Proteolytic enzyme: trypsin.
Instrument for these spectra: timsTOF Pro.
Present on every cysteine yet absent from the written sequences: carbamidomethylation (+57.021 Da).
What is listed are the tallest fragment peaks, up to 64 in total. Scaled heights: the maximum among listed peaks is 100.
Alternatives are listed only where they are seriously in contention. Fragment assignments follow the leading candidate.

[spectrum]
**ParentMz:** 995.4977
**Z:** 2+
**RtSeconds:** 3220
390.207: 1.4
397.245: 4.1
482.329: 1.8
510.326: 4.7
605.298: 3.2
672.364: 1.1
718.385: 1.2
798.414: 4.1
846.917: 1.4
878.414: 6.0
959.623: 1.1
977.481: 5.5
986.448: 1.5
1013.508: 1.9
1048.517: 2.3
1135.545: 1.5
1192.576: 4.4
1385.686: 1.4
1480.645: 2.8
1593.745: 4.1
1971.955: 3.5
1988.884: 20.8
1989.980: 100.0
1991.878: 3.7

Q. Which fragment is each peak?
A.
390.207: y3 +SQR
605.298: y5 +SQ
718.385: y6 +I
878.414: y7 +C
977.481: y8 +V
1048.517: y9 +A
1135.545: y10 +S
1192.576: y11 +G
1480.645: y13 +CQ
1593.745: y14 +I
846.917: y15^2 +V
397.245: b4
510.326: b5 +I
798.414: b7 +CQ
1013.508: b10 +GSA
1385.686: b13 +VCI
482.329: a5
1989.980: precursor

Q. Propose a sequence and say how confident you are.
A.
  SPLVICQGSAVCISQSQR (0.99)

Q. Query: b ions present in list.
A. b4, b5, b7, b10 and b13.

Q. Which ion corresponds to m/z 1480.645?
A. The ion y13 accounts for m/z 1480.645: the last 13 residues (CQGSAVCISQSQR), charge 1+.

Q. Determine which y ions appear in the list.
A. y3, y5, y6, y7, y8, y9, y10, y11, y13, y14 and y15.